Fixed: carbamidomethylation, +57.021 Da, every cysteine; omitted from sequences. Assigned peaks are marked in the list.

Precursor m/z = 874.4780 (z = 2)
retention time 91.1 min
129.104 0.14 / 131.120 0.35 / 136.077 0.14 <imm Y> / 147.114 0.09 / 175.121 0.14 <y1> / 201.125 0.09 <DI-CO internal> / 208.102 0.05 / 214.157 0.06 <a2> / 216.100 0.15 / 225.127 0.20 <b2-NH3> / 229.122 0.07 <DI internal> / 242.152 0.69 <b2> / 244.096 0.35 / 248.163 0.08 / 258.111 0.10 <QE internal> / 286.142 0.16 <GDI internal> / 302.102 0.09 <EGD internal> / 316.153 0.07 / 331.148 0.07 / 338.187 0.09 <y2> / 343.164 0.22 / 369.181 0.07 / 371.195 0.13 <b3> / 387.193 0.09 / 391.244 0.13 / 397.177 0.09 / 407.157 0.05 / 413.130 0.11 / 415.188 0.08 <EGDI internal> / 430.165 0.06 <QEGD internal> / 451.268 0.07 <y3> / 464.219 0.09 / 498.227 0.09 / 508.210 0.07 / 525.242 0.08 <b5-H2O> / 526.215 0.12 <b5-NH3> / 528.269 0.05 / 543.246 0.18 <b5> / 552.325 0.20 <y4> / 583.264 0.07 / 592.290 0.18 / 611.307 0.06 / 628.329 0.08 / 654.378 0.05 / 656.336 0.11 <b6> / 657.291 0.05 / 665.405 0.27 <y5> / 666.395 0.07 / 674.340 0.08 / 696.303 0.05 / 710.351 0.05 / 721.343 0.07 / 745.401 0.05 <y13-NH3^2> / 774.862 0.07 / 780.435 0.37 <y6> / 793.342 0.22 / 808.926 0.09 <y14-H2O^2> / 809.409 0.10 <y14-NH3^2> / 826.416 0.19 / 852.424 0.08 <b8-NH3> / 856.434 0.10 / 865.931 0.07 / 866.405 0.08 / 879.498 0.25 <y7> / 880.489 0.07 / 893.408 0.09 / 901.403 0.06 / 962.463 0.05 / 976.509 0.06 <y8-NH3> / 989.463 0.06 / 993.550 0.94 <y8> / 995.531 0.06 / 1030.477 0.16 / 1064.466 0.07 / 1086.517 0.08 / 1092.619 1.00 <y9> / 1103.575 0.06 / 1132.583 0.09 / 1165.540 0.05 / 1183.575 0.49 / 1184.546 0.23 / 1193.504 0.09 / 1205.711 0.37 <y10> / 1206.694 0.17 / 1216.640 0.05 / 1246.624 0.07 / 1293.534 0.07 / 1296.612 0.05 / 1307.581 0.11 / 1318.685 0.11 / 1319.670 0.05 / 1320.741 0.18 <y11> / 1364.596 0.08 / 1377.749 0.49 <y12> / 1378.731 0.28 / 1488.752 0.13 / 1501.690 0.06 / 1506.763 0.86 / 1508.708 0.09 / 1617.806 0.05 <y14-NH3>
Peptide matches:
1. LQEGDIVNVDITLYR (very high)
Formula: C77H126N20O26 | Precursor error: +15.0 ppm | Matched intensity: 48% | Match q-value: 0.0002 | Source protein: Methionine aminopeptidase 1 (METAP1, P53582) | Position in protein: 211-225 | Neutral mass: 1746.941 Da | Cleavage: one end was not made by the enzyme

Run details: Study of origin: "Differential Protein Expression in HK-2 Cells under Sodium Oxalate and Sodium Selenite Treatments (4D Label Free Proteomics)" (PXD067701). The sample derives from Homo sapiens. Proteins were cut into peptides with trypsin. Fragment spectra were generated by HCD and measured on Q Exactive.